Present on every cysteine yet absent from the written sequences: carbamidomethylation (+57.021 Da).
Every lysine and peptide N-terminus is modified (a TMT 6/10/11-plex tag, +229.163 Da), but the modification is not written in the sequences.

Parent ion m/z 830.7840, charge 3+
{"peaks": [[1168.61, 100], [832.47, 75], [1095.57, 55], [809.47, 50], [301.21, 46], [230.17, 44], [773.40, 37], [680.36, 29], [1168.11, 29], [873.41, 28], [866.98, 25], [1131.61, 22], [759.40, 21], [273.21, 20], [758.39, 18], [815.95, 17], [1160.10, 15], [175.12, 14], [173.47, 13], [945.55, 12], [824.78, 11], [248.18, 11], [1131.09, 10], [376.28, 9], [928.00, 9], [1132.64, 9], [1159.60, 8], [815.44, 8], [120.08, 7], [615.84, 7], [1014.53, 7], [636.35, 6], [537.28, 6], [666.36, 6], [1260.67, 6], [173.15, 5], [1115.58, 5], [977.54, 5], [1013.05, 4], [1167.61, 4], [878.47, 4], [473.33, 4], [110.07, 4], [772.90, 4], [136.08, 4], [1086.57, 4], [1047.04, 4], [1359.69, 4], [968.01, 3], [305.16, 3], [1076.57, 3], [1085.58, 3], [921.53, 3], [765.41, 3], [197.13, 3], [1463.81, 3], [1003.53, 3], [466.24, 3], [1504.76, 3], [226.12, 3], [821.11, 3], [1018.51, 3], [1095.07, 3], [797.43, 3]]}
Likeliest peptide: APSASDDKEWIPVVAGSFR (99%)
Molecular formula: C107[13C]8H178N26[15N]2O33; Calculated monoisotopic mass: 2489.3320 Da; Precursor mass error: -0.7 ppm; Matched intensity: 62%; Protein's organism: Chaetomium thermophilum; Residues the ladder does not order: S5-D6, G16-F18
Peak labels:
immonium F	120.08
y_1	175.12
int PV	197.13
cleaved tag	230.17
a_1	273.21
b_1	301.21
y_2-17	305.16
y_4	466.24
y_5	537.28
b_8^2	615.84
y_6	636.35
b_9^2	680.36
b_6	758.39
b_10^2	773.40
y_12^2	809.47
y_8-17	815.44
precursor-18^3	824.78
y_8	832.47
y_13^2	866.98
b_7	873.41
b_12^2	878.47
b_13^2	928.00
y_9	945.55
y_15^2	968.01
b_14^2	977.54
y_16^2	1003.53
b_15^2	1013.05
y_17^2	1047.04
b_17-17^2	1076.57
y_18-18^2	1086.57
y_18^2	1095.57
y_11	1260.67

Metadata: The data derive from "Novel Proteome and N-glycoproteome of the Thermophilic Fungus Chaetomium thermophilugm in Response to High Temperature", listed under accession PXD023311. The sample was prepared from Thermochaetoides thermophila. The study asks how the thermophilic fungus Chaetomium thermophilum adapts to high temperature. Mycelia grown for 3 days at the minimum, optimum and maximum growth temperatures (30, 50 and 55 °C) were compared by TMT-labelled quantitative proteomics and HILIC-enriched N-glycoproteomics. Recorded for this sample: strain: CGMCC 3.17990; material: mycelium; medium: CCM medium; time: 3 days growth; temperature: 30, 50 and 55 °C mixed in one TMT set; fraction: 9. Protease for the digest: trypsin. Instrument used: Q Exactive Plus. Fragmentation used: HCD.